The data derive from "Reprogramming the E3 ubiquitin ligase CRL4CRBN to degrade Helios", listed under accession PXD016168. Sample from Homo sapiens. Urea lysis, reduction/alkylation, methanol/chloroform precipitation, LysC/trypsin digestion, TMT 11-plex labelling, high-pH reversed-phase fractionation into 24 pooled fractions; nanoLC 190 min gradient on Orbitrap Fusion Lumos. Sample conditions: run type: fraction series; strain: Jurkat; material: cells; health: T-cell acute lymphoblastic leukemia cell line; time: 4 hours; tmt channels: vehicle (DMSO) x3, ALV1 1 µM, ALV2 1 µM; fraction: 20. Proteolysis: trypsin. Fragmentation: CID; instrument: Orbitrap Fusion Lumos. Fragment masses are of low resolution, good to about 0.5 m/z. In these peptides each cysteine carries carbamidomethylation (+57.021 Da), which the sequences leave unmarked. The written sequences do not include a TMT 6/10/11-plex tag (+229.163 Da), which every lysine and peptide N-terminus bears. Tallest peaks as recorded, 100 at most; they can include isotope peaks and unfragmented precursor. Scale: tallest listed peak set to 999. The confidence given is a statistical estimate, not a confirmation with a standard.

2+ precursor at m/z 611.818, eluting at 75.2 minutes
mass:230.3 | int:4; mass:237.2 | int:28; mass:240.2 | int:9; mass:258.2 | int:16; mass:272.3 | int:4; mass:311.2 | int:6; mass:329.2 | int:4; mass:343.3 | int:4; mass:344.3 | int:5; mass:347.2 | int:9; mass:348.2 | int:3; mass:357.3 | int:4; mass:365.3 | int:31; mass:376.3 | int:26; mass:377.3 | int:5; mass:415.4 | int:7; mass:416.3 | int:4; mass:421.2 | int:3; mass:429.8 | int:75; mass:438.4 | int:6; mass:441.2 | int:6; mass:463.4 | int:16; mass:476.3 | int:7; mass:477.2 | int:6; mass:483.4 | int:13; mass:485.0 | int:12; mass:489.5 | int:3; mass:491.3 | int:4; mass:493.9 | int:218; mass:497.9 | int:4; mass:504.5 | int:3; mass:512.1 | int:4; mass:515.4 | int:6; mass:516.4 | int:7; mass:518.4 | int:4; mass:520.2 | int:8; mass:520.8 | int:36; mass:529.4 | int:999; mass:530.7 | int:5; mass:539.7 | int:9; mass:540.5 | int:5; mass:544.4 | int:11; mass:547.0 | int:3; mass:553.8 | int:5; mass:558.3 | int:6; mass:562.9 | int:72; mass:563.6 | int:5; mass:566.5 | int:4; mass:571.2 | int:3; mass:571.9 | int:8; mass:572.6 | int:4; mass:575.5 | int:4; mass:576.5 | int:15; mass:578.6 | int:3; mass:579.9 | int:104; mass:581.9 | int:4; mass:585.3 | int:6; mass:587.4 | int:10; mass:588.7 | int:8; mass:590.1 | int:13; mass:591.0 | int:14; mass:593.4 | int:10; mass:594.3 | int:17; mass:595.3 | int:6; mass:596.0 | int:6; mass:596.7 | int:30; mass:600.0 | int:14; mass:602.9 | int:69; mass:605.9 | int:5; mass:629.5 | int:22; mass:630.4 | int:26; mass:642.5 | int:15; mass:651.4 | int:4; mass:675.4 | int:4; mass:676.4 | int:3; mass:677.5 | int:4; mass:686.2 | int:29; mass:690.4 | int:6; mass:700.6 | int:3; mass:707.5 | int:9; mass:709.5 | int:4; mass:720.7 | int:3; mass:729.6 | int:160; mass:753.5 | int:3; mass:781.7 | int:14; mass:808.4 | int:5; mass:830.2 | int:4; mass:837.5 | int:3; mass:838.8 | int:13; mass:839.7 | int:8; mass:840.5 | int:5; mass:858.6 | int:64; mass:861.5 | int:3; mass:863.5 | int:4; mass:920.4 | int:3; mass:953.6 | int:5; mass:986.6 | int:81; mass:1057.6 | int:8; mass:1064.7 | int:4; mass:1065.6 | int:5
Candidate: NATNVEQAF
Chance of being right: 99%
Calculated monoisotopic mass: 1221.6193 Da; Observed mass: 1221.621 Da; Specificity: one end was not made by the enzyme; Order not shown by the fragments: N1-N4, A8-F9
Peak identities: y2 237.2, y3 365.3, b4 630.4, b5 729.6, b6 858.6, b7 986.6, p-H2O++ 602.9